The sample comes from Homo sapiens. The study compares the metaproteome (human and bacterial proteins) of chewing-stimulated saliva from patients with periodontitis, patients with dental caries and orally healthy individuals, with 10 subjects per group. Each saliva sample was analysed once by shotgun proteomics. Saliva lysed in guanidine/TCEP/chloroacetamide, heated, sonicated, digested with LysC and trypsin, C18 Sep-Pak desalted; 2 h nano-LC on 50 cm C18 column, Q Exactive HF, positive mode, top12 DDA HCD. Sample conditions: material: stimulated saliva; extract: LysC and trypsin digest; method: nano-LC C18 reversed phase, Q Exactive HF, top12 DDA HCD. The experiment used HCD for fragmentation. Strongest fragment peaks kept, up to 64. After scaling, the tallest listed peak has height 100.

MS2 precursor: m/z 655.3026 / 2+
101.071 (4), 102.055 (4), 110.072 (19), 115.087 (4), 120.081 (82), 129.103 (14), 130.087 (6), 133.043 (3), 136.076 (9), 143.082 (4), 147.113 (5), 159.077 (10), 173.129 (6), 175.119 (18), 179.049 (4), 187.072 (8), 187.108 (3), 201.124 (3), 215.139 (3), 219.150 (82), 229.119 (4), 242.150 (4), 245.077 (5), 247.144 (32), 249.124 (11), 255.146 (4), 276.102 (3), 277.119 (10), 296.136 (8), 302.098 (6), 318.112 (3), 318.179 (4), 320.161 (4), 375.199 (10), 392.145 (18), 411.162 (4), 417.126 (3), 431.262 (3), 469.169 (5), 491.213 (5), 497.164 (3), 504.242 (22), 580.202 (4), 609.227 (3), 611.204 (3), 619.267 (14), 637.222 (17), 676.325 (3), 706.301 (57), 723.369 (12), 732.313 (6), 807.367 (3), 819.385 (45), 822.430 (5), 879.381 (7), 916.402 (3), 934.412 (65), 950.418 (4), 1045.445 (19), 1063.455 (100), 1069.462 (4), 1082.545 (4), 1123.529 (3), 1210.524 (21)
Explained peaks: 175.119 (y_1); 375.199 (y_3); 504.242 (y_4); 619.267 (y_5); 706.301 (y_6); 819.385 (y_7); 934.412 (y_8); 1063.455 (y_9); 1210.524 (y_10); 247.144 (b_2); 491.213 (b_4); 916.402 (y_8-H2O); 1045.445 (y_9-H2O); 219.150 (a_2); 173.129 (internal LS-CO); 201.124 (internal LS); 229.119 (internal DL); 245.077 (internal ED); 249.124 (internal FE-CO); 277.119 (internal FE); 392.145 (internal FED); 102.055 (immonium E); 120.081 (immonium F)
Peptide candidates:
- VFEDLSDEAER, 99%
Molecular formula: C55H84N14O23; Precursor mass error: +5.5 ppm; Neutral mass: 1308.591 Da; Order not fixed by the main ion series: A9-E10